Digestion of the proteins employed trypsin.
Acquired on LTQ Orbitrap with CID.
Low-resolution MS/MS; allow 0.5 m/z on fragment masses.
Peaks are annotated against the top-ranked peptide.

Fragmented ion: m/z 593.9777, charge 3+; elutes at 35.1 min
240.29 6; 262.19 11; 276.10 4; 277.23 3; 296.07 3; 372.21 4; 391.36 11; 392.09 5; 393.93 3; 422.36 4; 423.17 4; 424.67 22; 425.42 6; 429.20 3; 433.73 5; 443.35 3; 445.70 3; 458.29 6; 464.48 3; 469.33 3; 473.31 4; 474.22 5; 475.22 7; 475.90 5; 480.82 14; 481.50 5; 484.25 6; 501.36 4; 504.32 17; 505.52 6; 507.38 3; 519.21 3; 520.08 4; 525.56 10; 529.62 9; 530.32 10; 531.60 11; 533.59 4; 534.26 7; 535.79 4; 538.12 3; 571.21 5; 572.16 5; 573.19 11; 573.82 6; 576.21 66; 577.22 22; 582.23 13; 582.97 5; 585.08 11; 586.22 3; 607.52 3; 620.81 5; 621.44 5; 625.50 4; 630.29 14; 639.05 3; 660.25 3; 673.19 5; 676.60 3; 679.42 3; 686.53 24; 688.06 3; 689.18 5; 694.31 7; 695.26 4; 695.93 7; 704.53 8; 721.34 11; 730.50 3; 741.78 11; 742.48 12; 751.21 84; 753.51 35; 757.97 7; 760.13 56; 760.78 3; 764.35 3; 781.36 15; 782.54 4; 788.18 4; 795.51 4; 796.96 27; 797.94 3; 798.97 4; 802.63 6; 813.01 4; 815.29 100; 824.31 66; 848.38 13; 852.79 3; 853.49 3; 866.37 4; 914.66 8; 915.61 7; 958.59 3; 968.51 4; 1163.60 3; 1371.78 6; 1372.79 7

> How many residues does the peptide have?
17 amino acid residues.

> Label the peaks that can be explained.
[(262.19, "y2 +KD"), (391.36, "y3 +E"), (504.32, "y4 +I"), (914.66, "y8"), (607.52, "y11²⁺ +LDA"), (276.10, "b3 +GMS"), (795.51, "b8"), (866.37, "b9 +A"), (1163.60, "b12 +PLS"), (582.23, "b12²⁺"), (760.13, "b15²⁺ +IIE"), (824.31, "b16²⁺ +K"), (848.38, "b9-H2O"), (424.67, "b9-H2O²⁺"), (573.19, "b12-H2O²⁺"), (751.21, "b15-H2O²⁺"), (815.29, "b16-H2O²⁺"), (630.29, "b13-H2O²⁺ or b13-NH3²⁺"), (686.53, "b14-H2O²⁺ or y6-H2O")]

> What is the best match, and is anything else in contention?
{"GMSPPPLDAPLSIIEKD": "very high, 99%"}

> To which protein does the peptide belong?
Phototropin-2 (PHOT2, P93025), residues 874 to 890.

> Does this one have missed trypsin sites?
Missed cleavages: 1; C-terminal to K16.

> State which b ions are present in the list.
b3, b8, b9, b12, b15 and b16.

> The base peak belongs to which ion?
Peak m/z 815.29 -> b16-H2O²⁺: the first 16 residues (GMSPPPLDAPLSIIEK), charge 2+ after loss of water.